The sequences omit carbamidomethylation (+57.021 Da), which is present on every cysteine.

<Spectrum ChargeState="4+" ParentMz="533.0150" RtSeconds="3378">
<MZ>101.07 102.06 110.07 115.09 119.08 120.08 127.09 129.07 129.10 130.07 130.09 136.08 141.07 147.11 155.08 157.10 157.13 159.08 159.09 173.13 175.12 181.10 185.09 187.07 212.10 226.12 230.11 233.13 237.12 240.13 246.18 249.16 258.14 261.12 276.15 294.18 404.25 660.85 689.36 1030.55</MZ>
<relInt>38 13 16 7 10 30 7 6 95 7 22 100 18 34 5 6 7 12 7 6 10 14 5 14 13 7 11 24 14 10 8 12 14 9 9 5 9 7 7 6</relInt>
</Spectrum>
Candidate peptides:
* ADTQTYQPYNKDWIKEK as its M+1 isotope, 0.90
Modified residues: none
Molecular formula: C96H142N24O31
From protein: Enhancer of rudimentary homolog (ERH, P84090)
Organism: Homo sapiens
Measured neutral mass: 2128.031 Da (M+1 peak)
Stretches of unproven order: A1-D2, T3-Q7, P8-I14
Matched peaks:
mz,ion
101.07,imm Q
102.06,imm E
129.10,y1-H2O
130.09,y1-NH3
136.08,imm Y
147.11,y1
159.08,a2
159.09,imm W
187.07,b2
258.14,y2-H2O
276.15,y2
404.25,y3
660.85,y10++

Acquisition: Source organism: Homo sapiens. The peptides result from digestion with trypsin. The technique used to fragment the peptides was HCD.